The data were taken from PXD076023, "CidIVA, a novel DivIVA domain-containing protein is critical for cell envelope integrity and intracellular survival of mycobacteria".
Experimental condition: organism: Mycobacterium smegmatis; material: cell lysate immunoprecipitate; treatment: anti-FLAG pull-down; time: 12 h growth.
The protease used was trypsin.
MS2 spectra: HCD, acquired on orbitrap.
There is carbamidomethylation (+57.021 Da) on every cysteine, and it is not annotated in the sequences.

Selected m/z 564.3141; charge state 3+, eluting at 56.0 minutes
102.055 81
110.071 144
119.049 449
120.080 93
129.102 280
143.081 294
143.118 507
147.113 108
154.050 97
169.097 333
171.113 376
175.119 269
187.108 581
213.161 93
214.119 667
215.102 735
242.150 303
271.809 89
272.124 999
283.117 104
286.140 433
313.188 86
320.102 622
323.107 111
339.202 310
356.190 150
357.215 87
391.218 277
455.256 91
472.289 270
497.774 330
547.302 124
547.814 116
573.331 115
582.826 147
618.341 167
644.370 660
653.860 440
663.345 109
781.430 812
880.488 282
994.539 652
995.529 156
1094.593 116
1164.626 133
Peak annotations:
immonium H	110.071
int. AA	143.081
int. GL-CO	143.118
int. GL	171.113
y1	175.119
a2	187.108
int. VN	214.119
b2	215.102
int. GLA	242.150
b3	272.124
int. DGL	286.140
int. VNV	313.188
int. AAVN	356.190
y7 2+	391.218
y4-NH3	455.256
y4	472.289
y9 2+	497.774
y10 2+	547.302
y5	573.331
y11 2+	582.826
y12 2+	618.341
y6	644.370
y13 2+	653.860
y7	781.430
y8	880.488
y9	994.539
y11	1164.626
Best match: VDGLAAAVNVHATPTVR
Estimated probability: 0.99
Monoisotopic mass: 1689.9162 Da
Backbone bonds with an ion: 13 of 16
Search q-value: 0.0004
Precursor neutral mass: 1689.920 Da
Order not fixed by the main ion series: V1-D2, P14-V16